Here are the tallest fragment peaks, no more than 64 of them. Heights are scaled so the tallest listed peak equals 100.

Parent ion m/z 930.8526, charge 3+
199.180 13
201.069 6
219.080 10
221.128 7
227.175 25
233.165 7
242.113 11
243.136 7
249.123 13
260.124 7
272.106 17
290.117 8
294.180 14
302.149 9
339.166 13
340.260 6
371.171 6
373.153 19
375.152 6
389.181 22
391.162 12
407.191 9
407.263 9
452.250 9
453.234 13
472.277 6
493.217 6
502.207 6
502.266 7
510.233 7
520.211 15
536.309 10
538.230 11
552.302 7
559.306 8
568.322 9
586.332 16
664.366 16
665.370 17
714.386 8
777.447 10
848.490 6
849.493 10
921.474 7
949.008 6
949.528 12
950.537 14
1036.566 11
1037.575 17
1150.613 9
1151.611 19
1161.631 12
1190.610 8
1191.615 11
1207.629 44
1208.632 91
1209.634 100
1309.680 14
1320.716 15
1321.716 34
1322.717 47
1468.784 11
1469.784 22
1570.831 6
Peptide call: LLIEPTAGVGVAAVLSQHFQTVSPEVK
Est. probability: 0.90
Next best: none close
Molecular formula: C127H208N32O38 | Theoretical neutral mass: 2789.5327 Da | Error: +1.2 ppm | Explained intensity: 16% | Bonds covered: 7 of 26 | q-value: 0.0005 | Order not shown by the fragments: P5-V9, G10-V22, P24-V26
Labelled peaks:
199.180 13 a2
201.069 6 none
219.080 10 none
221.128 7 none
227.175 25 b2
233.165 7 none
242.113 11 none
243.136 7 none
249.123 13 none
260.124 7 none
272.106 17 none
290.117 8 none
294.180 14 none
302.149 9 none
339.166 13 none
340.260 6 b3
371.171 6 none
373.153 19 none
375.152 6 none
389.181 22 none
391.162 12 none
407.191 9 none
407.263 9 none
452.250 9 none
453.234 13 none
472.277 6 y4
493.217 6 none
502.207 6 none
502.266 7 none
510.233 7 none
520.211 15 none
536.309 10 none
538.230 11 none
552.302 7 none
559.306 8 y5
568.322 9 none
586.332 16 none
664.366 16 none
665.370 17 none
714.386 8 none
777.447 10 b8-H2O
848.490 6 none
849.493 10 none
921.474 7 none
949.008 6 y18++
949.528 12 none
950.537 14 none
1036.566 11 none
1037.575 17 none
1150.613 9 none
1151.611 19 b23-NH3++
1161.631 12 y23++
1190.610 8 none
1191.615 11 none
1207.629 44 none
1208.632 91 none
1209.634 100 none
1309.680 14 none
1320.716 15 none
1321.716 34 none
1322.717 47 b26++
1468.784 11 none
1469.784 22 none
1570.831 6 none

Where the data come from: The sample comes from Homo sapiens. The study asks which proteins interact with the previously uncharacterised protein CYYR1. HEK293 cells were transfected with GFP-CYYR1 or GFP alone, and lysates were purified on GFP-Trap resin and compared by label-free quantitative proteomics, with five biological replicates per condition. Recorded for this sample: strain: HEK293; material: cell lysate; extract: GFP-Trap affinity pull-down. Digestion: trypsin. Fragment spectra were generated by HCD and measured on Q Exactive HF-X.